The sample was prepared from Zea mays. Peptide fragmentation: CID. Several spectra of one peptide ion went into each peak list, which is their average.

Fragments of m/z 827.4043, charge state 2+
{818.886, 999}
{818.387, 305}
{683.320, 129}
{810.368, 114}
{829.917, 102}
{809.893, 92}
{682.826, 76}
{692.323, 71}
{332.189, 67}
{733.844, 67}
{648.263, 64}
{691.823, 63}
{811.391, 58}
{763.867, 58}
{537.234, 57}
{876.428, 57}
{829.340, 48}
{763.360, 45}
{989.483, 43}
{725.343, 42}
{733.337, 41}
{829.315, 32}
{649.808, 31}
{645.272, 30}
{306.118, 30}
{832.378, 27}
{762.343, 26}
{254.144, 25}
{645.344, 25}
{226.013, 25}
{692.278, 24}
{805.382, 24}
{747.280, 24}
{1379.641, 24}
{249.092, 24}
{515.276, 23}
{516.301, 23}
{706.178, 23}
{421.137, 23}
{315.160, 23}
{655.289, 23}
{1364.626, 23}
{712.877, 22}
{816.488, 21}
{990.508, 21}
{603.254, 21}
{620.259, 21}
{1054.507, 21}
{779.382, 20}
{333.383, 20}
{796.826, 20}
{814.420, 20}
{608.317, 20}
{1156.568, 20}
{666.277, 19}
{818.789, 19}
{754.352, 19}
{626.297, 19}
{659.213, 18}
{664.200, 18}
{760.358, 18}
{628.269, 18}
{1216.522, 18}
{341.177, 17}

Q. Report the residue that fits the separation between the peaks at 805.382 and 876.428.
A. The residue mass of alanine (A) is 71.037, which matches the gap of 71.046.

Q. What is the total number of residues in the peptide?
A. 15 residues.

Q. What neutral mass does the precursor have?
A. 1652.794 Da, i.e. (m/z − 1.00728) × 2.

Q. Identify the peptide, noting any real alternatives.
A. QHGDVQLAC(+57.02)EALGQK [0.99]

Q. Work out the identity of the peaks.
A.
249.092  b2-NH3
306.118  b3-NH3
315.160  y3-NH3
332.189  y3
421.137  b4-NH3
516.301  y5
537.234  b5
645.344  y6
648.263  b6-NH3
754.352  b14²⁺
760.358  b7-H2O
763.360  y14²⁺
763.867  y14²⁺ 13C
805.382  y7
818.387  p-H2O²⁺
818.886  p-NH3²⁺
832.378  b8-NH3
876.428  y8
989.483  y9
1379.641  b13

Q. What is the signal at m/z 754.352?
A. The ion b14²⁺ gives the peak at m/z 754.352; it corresponds to the first 14 residues (QHGDVQLACEALGQ), charge 2+.